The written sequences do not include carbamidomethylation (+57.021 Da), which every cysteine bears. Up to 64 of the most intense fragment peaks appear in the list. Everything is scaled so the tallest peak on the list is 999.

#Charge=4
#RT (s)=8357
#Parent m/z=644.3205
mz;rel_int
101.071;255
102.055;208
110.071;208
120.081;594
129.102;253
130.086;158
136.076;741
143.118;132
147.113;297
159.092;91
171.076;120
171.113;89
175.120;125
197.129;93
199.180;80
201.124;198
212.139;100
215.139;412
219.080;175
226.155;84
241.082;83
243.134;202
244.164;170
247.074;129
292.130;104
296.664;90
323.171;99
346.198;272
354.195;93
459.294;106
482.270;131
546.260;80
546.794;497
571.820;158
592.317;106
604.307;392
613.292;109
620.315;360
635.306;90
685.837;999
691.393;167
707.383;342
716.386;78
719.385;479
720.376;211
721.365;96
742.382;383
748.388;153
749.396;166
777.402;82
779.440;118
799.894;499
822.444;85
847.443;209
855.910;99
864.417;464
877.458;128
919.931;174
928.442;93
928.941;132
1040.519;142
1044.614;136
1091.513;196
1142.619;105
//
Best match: AGSRTFVQEDIYDEFVERSVAR - 0.90
Modifications: none | Molecular formula: C112H172N32O38 | Calculated mass: 2573.2510 Da | Share of listed intensity explained: 57% | Cleavages seen: 10 of 21 | From protein: Aldehyde dehydrogenase, mitochondrial (ALDH2, P05091) | Organism: Homo sapiens | Residues the ladder does not order: A1-F6, F15-A21
Peak annotations: {"y11++": 685.837, "immonium Y": 136.076, "immonium F": 120.081, "y13++": 799.894, "y9++": 546.794, "b7": 719.385, "y14++": 864.417, "y10++": 604.307, "y12++": 742.382, "b6": 620.315, "a2": 101.071, "b8": 847.443, "immonium E": 102.055, "b10": 1091.513, "y15-NH3++": 919.931, "a7": 691.393, "y15++ 13C": 928.941, "int VA-CO": 143.118, "y8++": 482.270, "y1": 175.120, "a6": 592.317, "y14-NH3++": 855.910, "y15++": 928.442, "int VA": 171.113, "b10++": 546.260}

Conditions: The sample was sourced from Homo sapiens. The peptide ions were fragmented by HCD.